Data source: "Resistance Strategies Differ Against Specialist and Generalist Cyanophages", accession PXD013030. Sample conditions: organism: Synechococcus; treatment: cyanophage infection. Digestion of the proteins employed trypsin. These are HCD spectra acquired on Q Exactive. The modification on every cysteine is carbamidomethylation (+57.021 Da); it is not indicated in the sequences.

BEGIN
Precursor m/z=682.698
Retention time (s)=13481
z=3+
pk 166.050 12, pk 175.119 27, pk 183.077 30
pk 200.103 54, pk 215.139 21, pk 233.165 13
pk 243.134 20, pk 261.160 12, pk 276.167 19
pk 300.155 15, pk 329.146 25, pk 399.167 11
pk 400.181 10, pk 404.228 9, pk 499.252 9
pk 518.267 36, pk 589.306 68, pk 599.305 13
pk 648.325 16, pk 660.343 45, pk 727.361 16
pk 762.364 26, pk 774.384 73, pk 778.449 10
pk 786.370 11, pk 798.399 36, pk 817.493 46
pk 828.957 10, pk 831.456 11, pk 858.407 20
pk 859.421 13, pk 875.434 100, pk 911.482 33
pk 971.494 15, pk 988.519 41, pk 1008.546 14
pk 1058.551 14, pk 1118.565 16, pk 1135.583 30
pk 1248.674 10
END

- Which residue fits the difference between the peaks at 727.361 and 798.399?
  The gap amounts to 71.038; the matching residue is alanine (A) at residue mass 71.037.

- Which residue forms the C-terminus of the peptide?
  It is arginine (R).

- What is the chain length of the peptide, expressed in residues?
  The peptide has 19 residues.

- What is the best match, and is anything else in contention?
  AQEAVDLALFLTNAANQTR
Certainty: 90%

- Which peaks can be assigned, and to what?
  175.12 y1
276.17 y2
404.23 y3
518.27 y4
589.31 y5
660.34 y6
774.38 y7
875.43 y8
988.52 y9
1135.58 y10
1248.67 y11
200.10 b2
329.15 b3
400.18 b4
499.25 b5
727.36 b7
798.40 b8
911.48 b9
1058.55 b10
858.41 y8-17
971.49 y9-17
1118.57 y10-17
183.08 b2-17
215.14 int. LT
233.17 int. LF-28
261.16 int. LF
300.16 int. EAV

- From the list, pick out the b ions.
  b2, b3, b4, b5, b7, b8, b9 and b10.

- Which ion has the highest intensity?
  The peak at m/z 875.434 is assigned to y8, which represents the last 8 residues (TNAANQTR), charge 1+.

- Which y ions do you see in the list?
  y1, y2, y3, y4, y5, y6, y7, y8, y9, y10 and y11.

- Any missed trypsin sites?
  Missed sites: 0.